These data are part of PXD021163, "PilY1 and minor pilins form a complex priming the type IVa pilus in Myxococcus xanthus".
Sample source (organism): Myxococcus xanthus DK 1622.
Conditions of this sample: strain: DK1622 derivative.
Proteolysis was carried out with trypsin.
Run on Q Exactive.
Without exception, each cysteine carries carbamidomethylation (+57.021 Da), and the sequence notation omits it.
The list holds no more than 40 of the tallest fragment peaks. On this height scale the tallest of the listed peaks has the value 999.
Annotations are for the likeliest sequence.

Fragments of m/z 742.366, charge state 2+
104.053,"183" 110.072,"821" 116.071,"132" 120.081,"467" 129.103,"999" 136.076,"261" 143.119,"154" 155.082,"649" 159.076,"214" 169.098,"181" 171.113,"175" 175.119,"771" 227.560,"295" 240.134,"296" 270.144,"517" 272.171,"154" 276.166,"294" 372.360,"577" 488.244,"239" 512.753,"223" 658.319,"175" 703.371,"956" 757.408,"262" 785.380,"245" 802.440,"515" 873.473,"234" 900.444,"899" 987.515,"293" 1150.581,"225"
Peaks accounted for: 175.119 -> y1 | 703.371 -> y6 | 802.440 -> y7 | 873.473 -> y8 | 987.515 -> y9 | 1150.581 -> y10 | 169.098 -> b2-H2O | 270.144 -> b3-CH4SO | 104.053 -> imm. M | 136.076 -> imm. Y
Interpretation: VSM(ox)YNAVSVENVR [almost certain, 99%]
Mods: oxidation on M3
Calculated mass: 1482.7137 Da
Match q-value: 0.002
Species: Myxococcus xanthus
Precursor neutral mass: 1482.717 Da